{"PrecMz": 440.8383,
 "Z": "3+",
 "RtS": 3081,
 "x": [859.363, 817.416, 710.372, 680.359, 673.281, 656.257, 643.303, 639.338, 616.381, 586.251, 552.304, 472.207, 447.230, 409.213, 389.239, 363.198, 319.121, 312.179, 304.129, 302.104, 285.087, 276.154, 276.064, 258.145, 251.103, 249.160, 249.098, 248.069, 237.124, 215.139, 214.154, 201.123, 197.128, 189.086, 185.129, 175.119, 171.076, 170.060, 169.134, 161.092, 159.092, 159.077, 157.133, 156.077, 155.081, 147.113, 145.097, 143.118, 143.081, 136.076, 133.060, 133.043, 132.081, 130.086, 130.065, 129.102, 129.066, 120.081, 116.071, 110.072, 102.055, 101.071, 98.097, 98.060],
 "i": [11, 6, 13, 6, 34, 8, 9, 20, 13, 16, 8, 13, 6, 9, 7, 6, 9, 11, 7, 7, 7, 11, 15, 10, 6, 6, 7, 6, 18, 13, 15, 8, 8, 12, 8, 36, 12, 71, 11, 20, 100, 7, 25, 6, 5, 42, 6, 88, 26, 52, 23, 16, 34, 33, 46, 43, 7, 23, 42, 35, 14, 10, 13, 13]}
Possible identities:
* WDC(cam)WSNC(cam)HR | confident
Modified residues: carbamidomethylation on C3 and carbamidomethylation on C7
Molecular formula: C55H73N19O16S2
Mass error: +0.5 ppm
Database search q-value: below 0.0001
From protein: Crystallin, beta B1,-like 2 (crybb1l2, A7E2K5)
Residues: 97-105
Order taken from the database: W1-C3
Assignments: {"110.072": "immonium H", "133.043": "immonium C(cam)", "159.092": "immonium W", "175.119": "y1", "312.179": "y2", "472.207": "y3", "586.251": "y4", "656.257": "y5-NH3", "673.281": "y5", "859.363": "y6"}

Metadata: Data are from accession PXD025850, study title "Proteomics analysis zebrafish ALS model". Species of origin: Danio rerio. Peptides were generated by digestion with trypsin. Instrument | Q Exactive.